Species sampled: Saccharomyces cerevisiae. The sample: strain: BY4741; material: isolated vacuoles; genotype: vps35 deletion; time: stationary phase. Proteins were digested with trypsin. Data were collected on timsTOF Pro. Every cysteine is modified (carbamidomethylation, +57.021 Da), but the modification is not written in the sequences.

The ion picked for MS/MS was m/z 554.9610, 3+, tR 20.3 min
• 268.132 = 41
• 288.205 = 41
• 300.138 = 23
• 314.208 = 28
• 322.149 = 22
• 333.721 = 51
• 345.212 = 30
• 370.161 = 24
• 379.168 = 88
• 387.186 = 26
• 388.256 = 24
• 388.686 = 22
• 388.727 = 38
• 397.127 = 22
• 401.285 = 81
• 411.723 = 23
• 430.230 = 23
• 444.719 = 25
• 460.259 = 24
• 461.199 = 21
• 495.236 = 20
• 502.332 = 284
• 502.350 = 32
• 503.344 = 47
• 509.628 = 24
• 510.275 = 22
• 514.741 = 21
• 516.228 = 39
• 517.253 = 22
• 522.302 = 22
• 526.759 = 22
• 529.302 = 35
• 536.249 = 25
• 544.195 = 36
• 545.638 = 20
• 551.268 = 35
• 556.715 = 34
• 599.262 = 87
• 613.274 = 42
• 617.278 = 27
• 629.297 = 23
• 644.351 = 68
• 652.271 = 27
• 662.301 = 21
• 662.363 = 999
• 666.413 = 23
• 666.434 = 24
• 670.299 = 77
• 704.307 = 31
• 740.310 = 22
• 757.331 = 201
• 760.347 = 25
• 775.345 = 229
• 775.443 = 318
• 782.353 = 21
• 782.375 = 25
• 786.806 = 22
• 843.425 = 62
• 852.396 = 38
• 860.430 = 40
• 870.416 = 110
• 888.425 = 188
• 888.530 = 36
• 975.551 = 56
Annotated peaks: y2 +IR = 288.205 | y3 +L = 401.285 | y4 +T = 502.332 | y5 +C = 662.363 | y6 +L = 775.443 | y7 +L = 888.530 | y8 +S = 975.551 | b3 +EKE = 387.186 | b4 +E = 516.228 | b5 +T = 617.278 | b7 +AS = 775.345 | b8 +L = 888.425 | b8(2+) = 444.719 | y5-18 = 644.351 | b3-17 = 370.161 | b5-18 = 599.262 | b5-18(2+) = 300.138 | b6-18 = 670.299 | b7-18 = 757.331 | b7-18(2+) = 379.168 | b8-18 = 870.416 | a8 = 860.430 | int. SLL = 314.208
Peptide: EKEETASLLCTLIR, high
Chemical formula: C70H123N19O25S; Calculated monoisotopic mass: 1661.8658 Da; Error: -2.8 ppm; Explained intensity: 73%; Backbone bonds with an ion: 10 of 13; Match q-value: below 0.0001; Protein's organism: Saccharomyces cerevisiae; Measured neutral mass: 1661.861 Da